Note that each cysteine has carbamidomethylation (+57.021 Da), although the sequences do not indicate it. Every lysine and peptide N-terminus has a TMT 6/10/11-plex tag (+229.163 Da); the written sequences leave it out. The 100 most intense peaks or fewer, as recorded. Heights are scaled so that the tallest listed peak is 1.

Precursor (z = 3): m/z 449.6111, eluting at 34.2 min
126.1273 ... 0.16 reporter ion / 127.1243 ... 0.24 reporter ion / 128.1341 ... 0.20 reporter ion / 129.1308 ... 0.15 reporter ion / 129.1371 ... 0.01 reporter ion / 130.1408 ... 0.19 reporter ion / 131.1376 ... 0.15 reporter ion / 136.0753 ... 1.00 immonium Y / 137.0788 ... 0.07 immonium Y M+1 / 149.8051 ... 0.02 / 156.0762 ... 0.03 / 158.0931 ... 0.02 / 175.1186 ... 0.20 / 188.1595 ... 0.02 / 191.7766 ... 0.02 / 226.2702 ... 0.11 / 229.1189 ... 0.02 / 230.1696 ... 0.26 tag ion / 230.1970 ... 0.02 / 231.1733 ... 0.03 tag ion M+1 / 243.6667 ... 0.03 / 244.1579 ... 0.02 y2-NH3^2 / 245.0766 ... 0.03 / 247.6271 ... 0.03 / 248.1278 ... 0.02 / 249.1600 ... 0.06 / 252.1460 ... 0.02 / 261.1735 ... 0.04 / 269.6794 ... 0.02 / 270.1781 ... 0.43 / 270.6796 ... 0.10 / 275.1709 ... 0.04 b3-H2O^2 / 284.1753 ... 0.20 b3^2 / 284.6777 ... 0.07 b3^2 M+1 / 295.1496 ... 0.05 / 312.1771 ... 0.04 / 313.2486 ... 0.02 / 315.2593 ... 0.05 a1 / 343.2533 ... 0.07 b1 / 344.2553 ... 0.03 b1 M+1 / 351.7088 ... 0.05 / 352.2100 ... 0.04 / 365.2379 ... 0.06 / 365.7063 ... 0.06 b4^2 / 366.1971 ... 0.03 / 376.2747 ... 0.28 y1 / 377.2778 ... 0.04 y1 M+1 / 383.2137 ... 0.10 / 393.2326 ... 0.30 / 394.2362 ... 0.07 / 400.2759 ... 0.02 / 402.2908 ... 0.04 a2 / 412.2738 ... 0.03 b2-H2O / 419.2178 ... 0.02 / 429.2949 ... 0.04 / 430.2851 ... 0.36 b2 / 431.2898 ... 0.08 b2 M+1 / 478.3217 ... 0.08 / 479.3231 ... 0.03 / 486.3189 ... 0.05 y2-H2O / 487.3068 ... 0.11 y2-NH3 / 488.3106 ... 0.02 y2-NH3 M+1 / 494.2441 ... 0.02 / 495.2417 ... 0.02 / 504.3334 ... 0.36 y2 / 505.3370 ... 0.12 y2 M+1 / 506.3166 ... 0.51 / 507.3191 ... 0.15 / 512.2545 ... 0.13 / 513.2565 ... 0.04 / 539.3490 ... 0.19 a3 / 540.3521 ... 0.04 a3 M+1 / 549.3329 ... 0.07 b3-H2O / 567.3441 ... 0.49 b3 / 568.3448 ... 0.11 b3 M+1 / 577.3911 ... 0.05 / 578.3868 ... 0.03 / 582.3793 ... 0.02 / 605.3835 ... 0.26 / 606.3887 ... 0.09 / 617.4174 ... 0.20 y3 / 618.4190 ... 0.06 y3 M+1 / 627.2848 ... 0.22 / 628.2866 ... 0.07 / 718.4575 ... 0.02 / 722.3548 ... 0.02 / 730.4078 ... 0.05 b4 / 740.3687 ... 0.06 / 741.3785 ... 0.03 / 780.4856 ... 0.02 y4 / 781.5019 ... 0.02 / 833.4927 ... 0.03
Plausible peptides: {"LSHYLQK": "99%"}
Calculated mass: 1345.8124 Da
Mass error: -0.7 ppm
Explained intensity: 59%
Cleavages seen: 6 of 6
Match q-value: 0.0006
Taxon: Homo sapiens
Order not shown by the fragments: none

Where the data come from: organism=Homo sapiens. Sample details: strain: SaOS-2; material: osteosarcoma cells; tmt mix: MST4 overexpression and empty vector control, three replicates each. Proteins were cut into peptides with trypsin. Run on Orbitrap Fusion, fragmented with HCD.